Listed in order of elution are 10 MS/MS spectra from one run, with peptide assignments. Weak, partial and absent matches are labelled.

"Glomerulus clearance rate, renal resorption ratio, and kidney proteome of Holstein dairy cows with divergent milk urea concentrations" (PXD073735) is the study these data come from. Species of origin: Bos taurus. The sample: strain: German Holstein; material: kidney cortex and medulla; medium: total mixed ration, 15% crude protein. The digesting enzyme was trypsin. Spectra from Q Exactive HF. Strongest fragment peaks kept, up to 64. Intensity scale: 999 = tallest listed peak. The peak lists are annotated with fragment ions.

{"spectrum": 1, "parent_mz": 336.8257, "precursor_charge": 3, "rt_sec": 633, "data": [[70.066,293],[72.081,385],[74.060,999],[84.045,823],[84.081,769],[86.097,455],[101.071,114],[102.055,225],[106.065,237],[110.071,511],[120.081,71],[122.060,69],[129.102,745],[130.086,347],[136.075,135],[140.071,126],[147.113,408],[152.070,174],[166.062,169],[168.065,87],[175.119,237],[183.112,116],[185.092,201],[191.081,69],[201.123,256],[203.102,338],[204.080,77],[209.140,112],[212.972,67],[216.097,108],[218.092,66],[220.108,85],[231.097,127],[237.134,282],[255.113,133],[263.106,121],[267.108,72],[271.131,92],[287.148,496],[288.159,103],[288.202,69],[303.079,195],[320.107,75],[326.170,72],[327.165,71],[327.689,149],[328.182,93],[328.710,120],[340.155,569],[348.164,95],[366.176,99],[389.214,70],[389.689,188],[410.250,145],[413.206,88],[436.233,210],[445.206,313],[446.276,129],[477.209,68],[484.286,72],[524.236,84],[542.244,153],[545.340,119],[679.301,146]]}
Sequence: no confident match

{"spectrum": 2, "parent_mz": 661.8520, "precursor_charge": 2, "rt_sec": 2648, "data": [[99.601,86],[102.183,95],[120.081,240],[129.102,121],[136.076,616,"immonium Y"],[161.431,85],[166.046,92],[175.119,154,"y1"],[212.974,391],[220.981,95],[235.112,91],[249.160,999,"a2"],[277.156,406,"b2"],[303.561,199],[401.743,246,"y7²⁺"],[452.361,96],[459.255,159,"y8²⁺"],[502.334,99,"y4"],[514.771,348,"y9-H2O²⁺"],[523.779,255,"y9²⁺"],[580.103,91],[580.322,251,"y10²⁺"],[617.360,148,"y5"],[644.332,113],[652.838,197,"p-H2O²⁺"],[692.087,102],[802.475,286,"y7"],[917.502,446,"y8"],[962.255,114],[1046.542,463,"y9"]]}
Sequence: YLEN(+0.98)GKDTLLR
Probability: 99%

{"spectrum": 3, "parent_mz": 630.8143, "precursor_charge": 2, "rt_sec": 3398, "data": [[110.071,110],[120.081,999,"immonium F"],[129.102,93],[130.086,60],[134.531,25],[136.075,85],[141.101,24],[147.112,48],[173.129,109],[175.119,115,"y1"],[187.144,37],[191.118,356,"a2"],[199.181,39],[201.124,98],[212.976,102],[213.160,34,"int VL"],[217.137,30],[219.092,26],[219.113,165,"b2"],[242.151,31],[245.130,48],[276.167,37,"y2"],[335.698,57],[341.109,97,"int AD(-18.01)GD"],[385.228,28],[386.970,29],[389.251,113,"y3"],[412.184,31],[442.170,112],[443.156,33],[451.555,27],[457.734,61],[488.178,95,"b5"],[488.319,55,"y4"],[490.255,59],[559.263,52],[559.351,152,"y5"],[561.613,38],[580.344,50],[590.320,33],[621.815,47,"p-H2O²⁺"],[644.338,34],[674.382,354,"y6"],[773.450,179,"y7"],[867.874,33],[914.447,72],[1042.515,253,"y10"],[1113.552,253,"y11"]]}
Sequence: FAD(-18.01)GDVDAVLTR
Probability: 45%
Runners-up: FADGD(-18.01)VDAVLTR 45%
Too few site-determining ions to place the modification firmly.

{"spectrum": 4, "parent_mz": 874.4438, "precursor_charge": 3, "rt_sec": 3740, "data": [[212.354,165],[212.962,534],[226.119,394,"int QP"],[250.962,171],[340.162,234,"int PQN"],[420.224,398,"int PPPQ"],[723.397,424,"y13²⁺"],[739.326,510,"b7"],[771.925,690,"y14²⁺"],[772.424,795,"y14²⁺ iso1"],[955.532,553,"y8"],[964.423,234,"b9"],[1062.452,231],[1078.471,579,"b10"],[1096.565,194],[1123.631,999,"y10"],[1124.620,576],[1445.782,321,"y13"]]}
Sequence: DPPAETQPQNPPPQPAPNAWQVIK at M+1
Probability: 90%

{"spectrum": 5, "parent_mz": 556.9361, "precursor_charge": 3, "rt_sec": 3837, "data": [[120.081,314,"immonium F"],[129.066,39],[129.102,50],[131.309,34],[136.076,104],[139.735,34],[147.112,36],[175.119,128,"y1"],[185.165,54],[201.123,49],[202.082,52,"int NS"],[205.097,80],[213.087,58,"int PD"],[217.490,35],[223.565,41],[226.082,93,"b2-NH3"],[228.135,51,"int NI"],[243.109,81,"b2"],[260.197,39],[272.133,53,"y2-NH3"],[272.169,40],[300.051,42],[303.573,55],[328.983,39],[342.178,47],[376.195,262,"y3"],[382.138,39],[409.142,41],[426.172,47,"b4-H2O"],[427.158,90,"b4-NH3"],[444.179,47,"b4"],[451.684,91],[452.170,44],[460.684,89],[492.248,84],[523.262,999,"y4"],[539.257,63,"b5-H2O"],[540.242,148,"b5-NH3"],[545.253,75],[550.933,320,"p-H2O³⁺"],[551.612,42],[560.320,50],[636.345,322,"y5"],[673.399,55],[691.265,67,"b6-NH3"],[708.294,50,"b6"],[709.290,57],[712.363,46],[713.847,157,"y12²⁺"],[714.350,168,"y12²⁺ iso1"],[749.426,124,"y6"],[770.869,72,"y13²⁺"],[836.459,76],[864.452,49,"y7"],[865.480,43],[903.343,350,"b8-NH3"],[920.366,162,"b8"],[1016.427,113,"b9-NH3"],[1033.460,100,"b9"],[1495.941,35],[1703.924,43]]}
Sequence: QNSNIEPDLIFSNR, carrying a sodium ion in place of a proton (+21.982 Da) at an undetermined site
Probability: 90%

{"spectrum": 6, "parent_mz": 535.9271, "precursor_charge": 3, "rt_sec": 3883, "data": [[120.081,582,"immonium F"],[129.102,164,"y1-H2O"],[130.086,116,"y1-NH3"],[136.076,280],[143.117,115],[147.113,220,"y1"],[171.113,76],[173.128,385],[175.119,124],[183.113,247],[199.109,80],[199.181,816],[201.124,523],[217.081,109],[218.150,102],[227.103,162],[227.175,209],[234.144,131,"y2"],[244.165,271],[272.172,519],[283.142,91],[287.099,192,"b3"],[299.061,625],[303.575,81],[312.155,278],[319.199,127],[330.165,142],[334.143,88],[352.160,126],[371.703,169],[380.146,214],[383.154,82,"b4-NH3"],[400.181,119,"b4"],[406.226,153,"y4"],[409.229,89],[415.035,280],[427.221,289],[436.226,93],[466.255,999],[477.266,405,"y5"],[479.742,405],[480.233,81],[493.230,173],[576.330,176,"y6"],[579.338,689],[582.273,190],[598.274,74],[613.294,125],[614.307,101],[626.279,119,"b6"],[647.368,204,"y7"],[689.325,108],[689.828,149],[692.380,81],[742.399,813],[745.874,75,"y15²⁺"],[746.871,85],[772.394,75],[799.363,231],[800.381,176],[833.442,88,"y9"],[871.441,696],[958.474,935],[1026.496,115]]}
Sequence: N(+0.98)GNLPEFGEAVATASK
Probability: 90%
Runners-up: NGN(+0.98)LPEFGEAVATASK 5%
Too few site-determining ions to place the modification firmly.

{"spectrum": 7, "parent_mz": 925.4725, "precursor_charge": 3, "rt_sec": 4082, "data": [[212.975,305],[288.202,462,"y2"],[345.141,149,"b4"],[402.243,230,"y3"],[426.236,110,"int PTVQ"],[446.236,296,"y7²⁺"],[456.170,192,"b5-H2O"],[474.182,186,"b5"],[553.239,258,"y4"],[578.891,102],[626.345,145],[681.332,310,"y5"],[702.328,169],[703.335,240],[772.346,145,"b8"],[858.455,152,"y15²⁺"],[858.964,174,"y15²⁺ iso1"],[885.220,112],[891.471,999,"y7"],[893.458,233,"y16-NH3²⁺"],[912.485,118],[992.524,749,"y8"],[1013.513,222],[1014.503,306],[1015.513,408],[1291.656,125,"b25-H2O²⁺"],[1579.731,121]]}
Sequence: SAADELNASLSPTVQAQVTPIKC(+47.98)NIR
Probability: 40%

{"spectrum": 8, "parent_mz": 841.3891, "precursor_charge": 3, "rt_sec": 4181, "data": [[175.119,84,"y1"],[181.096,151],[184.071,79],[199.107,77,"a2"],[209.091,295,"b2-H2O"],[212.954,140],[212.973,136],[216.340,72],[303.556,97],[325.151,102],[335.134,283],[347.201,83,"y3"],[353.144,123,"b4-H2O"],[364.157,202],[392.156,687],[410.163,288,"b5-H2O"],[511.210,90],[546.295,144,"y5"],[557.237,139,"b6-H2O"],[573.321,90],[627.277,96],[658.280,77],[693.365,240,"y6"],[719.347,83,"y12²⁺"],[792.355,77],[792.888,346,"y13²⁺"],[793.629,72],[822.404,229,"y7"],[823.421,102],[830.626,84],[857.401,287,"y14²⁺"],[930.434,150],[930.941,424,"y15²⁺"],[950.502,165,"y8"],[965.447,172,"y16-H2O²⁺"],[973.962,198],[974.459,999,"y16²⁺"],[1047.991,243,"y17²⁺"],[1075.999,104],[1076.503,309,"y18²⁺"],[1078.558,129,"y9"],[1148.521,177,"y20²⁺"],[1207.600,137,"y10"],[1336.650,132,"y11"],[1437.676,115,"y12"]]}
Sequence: EPGSGFSFEFTEQ(+0.98)QKEFQATAR
Probability: 95%
Runners-up: EPGSGFSFEFTEQQ(+0.98)KEFQATAR 5%
Too few site-determining ions to place the modification firmly.

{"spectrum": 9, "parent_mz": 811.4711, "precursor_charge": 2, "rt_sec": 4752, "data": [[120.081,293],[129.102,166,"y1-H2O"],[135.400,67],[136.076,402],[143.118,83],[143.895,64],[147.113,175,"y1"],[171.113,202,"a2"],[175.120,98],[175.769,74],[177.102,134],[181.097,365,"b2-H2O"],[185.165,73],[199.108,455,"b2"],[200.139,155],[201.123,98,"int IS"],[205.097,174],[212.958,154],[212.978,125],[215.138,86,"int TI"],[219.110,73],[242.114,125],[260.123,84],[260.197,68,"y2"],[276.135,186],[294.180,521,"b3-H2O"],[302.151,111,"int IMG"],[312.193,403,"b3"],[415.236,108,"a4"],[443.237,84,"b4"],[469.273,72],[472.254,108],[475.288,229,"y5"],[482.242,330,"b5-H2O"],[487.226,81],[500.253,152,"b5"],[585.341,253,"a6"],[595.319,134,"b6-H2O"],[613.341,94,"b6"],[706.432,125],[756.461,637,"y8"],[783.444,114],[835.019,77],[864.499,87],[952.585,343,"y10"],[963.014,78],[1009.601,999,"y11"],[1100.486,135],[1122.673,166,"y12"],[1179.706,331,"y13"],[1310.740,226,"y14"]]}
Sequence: PTIMGIGPVPAISGALK
Probability: 99%

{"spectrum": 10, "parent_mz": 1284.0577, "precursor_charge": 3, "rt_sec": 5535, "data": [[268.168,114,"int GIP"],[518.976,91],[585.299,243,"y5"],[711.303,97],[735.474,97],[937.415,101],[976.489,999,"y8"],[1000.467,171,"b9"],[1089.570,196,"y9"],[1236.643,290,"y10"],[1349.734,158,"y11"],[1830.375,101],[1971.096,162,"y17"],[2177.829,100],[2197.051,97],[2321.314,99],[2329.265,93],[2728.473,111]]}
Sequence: SLLANEEGWPILLGLTGIPAVLQLLFLPFFPESPR at M+2
Probability: 60%